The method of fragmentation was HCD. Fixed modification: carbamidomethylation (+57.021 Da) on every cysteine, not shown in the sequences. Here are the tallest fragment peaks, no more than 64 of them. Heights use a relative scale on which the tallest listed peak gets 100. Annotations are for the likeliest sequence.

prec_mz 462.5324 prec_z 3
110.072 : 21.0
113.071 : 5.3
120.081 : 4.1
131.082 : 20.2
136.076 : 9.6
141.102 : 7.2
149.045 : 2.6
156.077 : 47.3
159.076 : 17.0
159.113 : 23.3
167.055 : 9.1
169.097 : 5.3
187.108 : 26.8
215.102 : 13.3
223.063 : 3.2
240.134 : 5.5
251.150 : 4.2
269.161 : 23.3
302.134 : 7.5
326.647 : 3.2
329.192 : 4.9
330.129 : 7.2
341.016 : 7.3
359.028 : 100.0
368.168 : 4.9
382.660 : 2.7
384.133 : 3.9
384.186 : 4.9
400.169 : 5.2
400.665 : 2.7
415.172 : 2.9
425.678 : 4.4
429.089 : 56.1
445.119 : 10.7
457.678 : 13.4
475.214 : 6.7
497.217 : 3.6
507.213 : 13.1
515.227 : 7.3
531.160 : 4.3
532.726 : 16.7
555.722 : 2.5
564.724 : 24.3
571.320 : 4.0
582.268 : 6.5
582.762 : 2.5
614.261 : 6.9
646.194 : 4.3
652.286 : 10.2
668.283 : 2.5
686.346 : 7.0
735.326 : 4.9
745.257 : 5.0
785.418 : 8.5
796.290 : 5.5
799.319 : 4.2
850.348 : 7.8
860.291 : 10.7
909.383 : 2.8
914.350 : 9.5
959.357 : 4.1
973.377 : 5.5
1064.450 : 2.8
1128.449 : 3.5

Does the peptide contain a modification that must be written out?
Yes, the peptide is modified: oxidation on M7.

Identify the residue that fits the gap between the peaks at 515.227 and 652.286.
gap=137.059; residue=histidine (H); residue mass=137.059

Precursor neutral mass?
1384.575 Da, obtained as 3 × (m/z − 1.00728).

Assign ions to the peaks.
y1 +H 156.077; y2 +L 269.161; y3 +D 384.186; y4 +M 515.227; y5 +H 652.286; y5++ 326.647; y6 +M[Oxidation] 799.319; y6++ 400.169; y7 +D 914.350; y7++ 457.678; y8++ +V 507.213; y9 +D 1128.449; y9++ 564.724; y10++ +V 614.261; b2 +AS 159.076; y2-H2O 251.150; y4-H2O 497.217; y6-CH4SO 735.326; y6-CH4SO++ 368.168; y7-CH4SO 850.348; y7-CH4SO++ 425.678; y8-CH4SO++ 475.214; y9-CH4SO 1064.450; y9-CH4SO++ 532.726; y9-H2O++ 555.722; b3-H2O 240.134; a2 131.082; int SVD 302.134; int DVD 330.129; int HMD 384.133; imm(H) 110.072

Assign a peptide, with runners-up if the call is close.
1. ASVDVDM[Oxidation]HMDLH - 99%

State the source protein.
Beta,beta-carotene 15,15'-dioxygenase (BCO1, Q9HAY6), residues 503 to 514.

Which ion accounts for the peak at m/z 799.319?
For m/z 799.319, the assignment is y6: the last 6 residues (MHMDLH), charge 1+.